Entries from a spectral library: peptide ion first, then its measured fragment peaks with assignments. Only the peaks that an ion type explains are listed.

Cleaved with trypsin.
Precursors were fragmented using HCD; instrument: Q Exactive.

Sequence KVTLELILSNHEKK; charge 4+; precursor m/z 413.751
129.102(65) [y1-H2O]
130.086(23) [y1-NH3]
147.113(38) [y1]
200.176(10) [a2]
275.207(18) [y2]
311.208(9) [b3-H2O]
329.218(18) [b3]
339.141(9) [int. SNH]
344.182(13) [int. TLE]
371.696(40) [y6²⁺]
419.233(13) [y7-H2O²⁺]
428.238(100) [y7²⁺]
442.302(37) [b4]
468.184(16) [int. SNHE]
484.780(36) [y8²⁺]
541.314(16) [y4]
543.350(13) [a5]
553.335(14) [b5-H2O]
571.345(41) [b5]
655.350(14) [y5]
684.428(32) [b6]
725.356(10) [y6-NH3]
742.384(56) [y6]
855.468(31) [y7]
Confidence: 99%

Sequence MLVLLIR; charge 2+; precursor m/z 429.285
72.081(15) [immonium V]
86.097(30) [immonium L/I]
104.053(53) [immonium M]
158.092(2) [y1-NH3]
175.119(18) [y1]
185.165(10) [int. LV-CO]
199.180(4) [int. LL-CO]
213.159(10) [int. LV]
217.137(100) [a2]
227.175(4) [int. LL]
245.131(34) [b2]
271.176(7) [y2-NH3]
288.203(5) [y2]
326.243(5) [int. LVL]
344.200(5) [b3]
384.259(3) [y3-NH3]
401.286(15) [y3]
497.344(1) [y4-NH3]
514.370(32) [y4]
613.438(52) [y5]
726.522(13) [y6]
Confidence: 99%

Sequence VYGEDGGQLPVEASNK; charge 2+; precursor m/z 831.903
129.102(10) [y1-H2O]
130.086(2) [y1-NH3]
136.076(56) [immonium Y]
147.113(6) [y1]
159.076(3) [int. AS]
169.133(4) [int. PV-CO]
186.087(2) [int. GQ]
187.071(8) [int. GE]
197.128(5) [int. PV]
221.092(8) [int. YG]
230.077(2) [int. DGG]
235.144(70) [a2]
243.109(6) [int. GGQ]
244.129(3) [y2-NH3]
261.156(10) [y2]
263.139(26) [b2]
284.088(2) [int. GED-H2O]
302.098(7) [int. GED]
320.160(16) [b3]
326.171(8) [int. PVE]
348.188(20) [y3]
350.135(9) [int. YGE]
356.193(3) [int. GGQL]
358.136(8) [int. DGGQ]
397.208(9) [int. PVEA]
419.225(24) [y4]
421.208(4) [a4]
449.203(3) [b4]
465.162(10) [int. YGED]
484.240(3) [int. PVEAS]
530.257(4) [y5-H2O]
548.268(21) [y5]
564.230(4) [b5]
598.285(2) [int. PVEASN]
647.336(3) [y6]
726.379(6) [y7-H2O]
727.362(7) [y7-NH3]
744.388(100) [y7]
788.317(2) [b8-H2O]
806.331(4) [b8]
857.473(26) [y8]
901.403(2) [b9-H2O]
919.414(5) [b9]
968.505(3) [y9-NH3]
985.531(5) [y9]
1042.553(8) [y10]
1099.574(19) [y11]
1197.579(2) [y12-NH3]
1214.601(19) [y12]
1343.647(4) [y13]
1382.660(2) [y14-H2O]
1383.652(3) [y14-H2O M+1]
1400.666(24) [y14]
Confidence: 99%

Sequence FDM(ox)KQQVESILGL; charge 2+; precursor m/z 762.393
120.081(100) [immonium F]
132.102(20) [y1]
171.113(40) [y2-H2O]
189.123(38) [y2]
235.108(13) [a2]
263.103(12) [b2]
302.207(26) [y3]
312.155(11) [int. ESI-H2O]
314.208(6) [int. SIL]
330.165(9) [int. ESI]
397.678(5) [b6²⁺]
410.138(10) [b3]
447.214(9) [b7²⁺]
511.735(9) [b8²⁺]
538.231(8) [b4]
546.245(30) [b9-H2O²⁺]
555.251(25) [b9²⁺]
666.291(9) [b5]
794.349(16) [b6]
893.417(13) [b7]
1091.482(13) [b9-H2O]
1109.493(11) [b9]
1222.577(7) [b10]
Confidence: 99%

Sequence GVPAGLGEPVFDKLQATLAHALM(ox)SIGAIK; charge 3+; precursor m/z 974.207
226.118(82) [int. PAG]
254.150(19) [b3]
260.197(19) [y2]
325.187(12) [b4]
339.202(51) [int. PAGL]
354.213(10) [a5]
357.177(10) [int. GLGE]
382.208(18) [b5]
388.255(38) [y4]
396.224(34) [int. PAGLG]
459.224(15) [int. PVFD]
467.298(23) [a6]
495.293(20) [b6]
525.267(100) [int. PAGLGE]
528.797(14) [y10²⁺]
587.319(14) [int. PVFDK]
588.372(14) [y6]
653.362(10) [a8]
681.355(15) [b8]
735.408(11) [y7]
784.493(10) [y8-CH4SO]
848.491(18) [y8]
855.533(11) [y9-CH4SO]
891.516(11) [y17²⁺]
919.527(28) [y9]
922.174(96) [y27³⁺]
992.594(17) [y10-CH4SO]
1022.568(11) [y19²⁺]
1056.586(38) [y10]
1063.630(11) [y11-CH4SO]
1088.627(34) [y21-CH4SO²⁺]
1112.119(12) [y21-NH3²⁺]
1120.628(89) [y21²⁺]
1127.623(31) [y11]
1181.661(19) [y23-CH4SO²⁺]
1185.145(11) [y22²⁺]
1185.655(18) [y22²⁺ M+1]
1213.659(48) [y23²⁺]
1214.161(79) [y23²⁺ M+1]
1240.711(10) [y12]
1298.714(19) [y25²⁺]
1299.214(33) [y25²⁺ M+1]
1334.231(12) [y26²⁺]
1341.757(14) [y13]
1382.755(12) [y27²⁺]
1412.789(18) [y14]
1540.848(15) [y15]
Confidence: 99%